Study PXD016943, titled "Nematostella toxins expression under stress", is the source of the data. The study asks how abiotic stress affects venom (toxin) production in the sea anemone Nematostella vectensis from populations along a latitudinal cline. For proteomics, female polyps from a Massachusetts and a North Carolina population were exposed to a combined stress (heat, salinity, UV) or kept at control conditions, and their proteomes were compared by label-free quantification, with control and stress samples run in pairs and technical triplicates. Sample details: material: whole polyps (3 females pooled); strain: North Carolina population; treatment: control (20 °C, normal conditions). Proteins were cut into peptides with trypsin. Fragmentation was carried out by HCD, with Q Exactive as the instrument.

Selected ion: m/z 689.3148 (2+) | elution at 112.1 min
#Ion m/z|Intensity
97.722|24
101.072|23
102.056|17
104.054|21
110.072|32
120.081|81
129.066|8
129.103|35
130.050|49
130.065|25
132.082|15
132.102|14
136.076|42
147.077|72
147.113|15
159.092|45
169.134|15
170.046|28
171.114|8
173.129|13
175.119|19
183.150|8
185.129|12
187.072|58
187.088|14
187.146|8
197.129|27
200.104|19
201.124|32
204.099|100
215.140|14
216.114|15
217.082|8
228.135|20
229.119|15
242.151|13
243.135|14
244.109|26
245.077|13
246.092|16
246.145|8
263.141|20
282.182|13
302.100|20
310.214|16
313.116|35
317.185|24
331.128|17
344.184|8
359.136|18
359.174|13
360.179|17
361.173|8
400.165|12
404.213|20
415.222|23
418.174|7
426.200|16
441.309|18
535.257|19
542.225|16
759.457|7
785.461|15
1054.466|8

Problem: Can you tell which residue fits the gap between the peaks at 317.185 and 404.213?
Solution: The peaks are 87.028 apart, matching serine (S) with residue mass 87.032.

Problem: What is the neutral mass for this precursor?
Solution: Result 1376.615 Da; calc: (m/z − 1.00728) × 2.

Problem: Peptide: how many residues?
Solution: It contains 13 residues.

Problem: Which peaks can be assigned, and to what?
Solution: 101.072 is imm. Q; 102.056 is imm. E; 104.054 is imm. M; 129.066 is y1-H2O; 130.050 is y1-NH3; 147.077 is y1; 159.092 is imm. W; 187.072 is y2-NH3; 204.099 is y2; 216.114 is a2; 228.135 is internal GVA; 244.109 is b2; 302.100 is internal DEG; 317.185 is y3; 359.136 is b3; 404.213 is y4; 418.174 is internal AQMS; 535.257 is y5

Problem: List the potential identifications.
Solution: GWDEGVAQMSLGQ - 99%

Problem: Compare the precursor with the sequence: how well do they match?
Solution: Calculated m/z 689.3088 implies an error of +8.7 ppm.

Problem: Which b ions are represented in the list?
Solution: b2 and b3.

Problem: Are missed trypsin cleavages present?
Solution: The peptide contains none.